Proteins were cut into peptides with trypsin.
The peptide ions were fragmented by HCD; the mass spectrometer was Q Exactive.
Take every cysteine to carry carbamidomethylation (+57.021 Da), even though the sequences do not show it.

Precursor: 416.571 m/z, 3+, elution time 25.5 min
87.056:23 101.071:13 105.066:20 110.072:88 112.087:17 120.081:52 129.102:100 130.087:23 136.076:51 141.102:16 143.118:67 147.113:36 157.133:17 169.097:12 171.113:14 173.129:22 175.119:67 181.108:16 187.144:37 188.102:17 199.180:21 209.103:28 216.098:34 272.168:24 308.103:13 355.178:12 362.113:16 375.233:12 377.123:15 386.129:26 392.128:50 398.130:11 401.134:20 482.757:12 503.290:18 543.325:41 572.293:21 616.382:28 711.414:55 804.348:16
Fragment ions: 175.119 is y1 +R; 272.168 is y2 +P; 572.293 is y4 +HY; 355.178 is y5^2 +H; 482.757 is y8^2 +LAA; 171.113 is b2 +AV; 143.118 is a2; 110.072 is immonium H; 112.087 is immonium R-17; 136.076 is immonium Y
Sequences that fit:
  AVLLAAHHYPR (99%)
Modifications: none | Monoisotopic mass: 1246.6935 Da | Explained intensity: 32% | Order taken from the database: A1-V2, L4-A6, H8-Y9